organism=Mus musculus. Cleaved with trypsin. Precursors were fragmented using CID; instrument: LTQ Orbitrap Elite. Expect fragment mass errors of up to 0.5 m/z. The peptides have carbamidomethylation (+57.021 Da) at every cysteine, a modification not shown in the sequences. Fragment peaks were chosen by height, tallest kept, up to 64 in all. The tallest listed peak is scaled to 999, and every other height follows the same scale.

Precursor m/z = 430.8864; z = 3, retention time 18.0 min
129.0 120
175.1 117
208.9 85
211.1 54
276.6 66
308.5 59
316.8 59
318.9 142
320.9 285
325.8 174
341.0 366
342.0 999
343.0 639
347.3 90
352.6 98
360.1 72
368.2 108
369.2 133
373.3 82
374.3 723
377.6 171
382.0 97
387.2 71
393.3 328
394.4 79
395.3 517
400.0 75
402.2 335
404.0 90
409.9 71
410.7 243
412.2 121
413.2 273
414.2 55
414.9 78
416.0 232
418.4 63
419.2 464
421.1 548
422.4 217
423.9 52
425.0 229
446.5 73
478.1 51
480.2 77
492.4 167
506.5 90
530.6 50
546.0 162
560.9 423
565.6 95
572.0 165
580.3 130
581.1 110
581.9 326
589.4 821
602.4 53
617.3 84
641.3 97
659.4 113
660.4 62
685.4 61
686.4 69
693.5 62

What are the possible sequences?
IGHKVDSESYR
Match confidence: 99%
Could also be: none found

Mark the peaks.
y1 at 175.1 | b6 2+ at 325.8 | b7 2+ at 369.2 | y9 3+ at 374.3 | y10 3+ at 393.3 | b4-NH3 or y7-H2O 2+ at 419.2 | y8 2+ at 492.4 | y9 2+ at 560.9 | y10 2+ at 589.4 | y5 at 641.3

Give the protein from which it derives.
Enolase-phosphatase E1 (Enoph1, Q8BGB7), residues 181 to 191.

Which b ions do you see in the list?
b6 and b7.

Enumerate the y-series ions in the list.
y1, y5, y8, y9 and y10.